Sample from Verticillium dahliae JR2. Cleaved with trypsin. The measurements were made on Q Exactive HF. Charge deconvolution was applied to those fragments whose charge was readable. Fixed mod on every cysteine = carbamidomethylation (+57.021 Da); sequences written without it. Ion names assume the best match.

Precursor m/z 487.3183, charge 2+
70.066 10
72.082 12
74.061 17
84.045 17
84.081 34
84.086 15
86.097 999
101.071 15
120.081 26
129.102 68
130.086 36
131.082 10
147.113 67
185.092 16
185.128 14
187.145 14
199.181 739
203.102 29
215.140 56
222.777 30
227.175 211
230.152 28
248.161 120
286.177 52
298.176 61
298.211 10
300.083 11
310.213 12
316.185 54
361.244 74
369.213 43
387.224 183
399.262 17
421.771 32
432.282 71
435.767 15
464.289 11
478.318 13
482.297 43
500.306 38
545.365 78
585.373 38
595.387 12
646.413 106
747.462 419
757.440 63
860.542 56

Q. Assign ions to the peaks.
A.
147.11 y1+ +K
248.16 y2+ +T
361.24 y3+ +I
432.28 y4+ +A
545.37 y5+ +I
646.41 y6+ +T
747.46 y7+ +T
860.54 y8+ +L
227.18 b2+ +LL
129.10 y1-H2O+
130.09 y1-NH3+
230.15 y2-H2O+
421.77 y8-H2O++
310.21 b3-H2O+
595.39 b6-H2O+
199.18 a2+
478.32 prec-H2O++
185.09 internal-TT-H2O
185.13 internal-IA
187.15 internal-LT-CO
203.10 internal-TT
215.14 internal-LT
286.18 internal-TIA
298.18 internal-LTT-H2O
298.21 internal-IAI
316.19 internal-LTT
387.22 internal-TTIA
399.26 internal-TIAI
74.06 imm. T
84.08 imm. K-NH3
86.10 imm. L/I

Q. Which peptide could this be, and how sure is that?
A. LLTTIAITK [confident, 99%]

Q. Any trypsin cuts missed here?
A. None were missed.

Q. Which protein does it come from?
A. Peptidase M24 domain-containing protein (BJF96_g1723, A0AA44WSH2), residues 332 to 340; it is shared, with other genes numbering 1.

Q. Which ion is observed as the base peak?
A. m/z 86.097, ion imm. L/I, the immonium ion of leucine or isoleucine.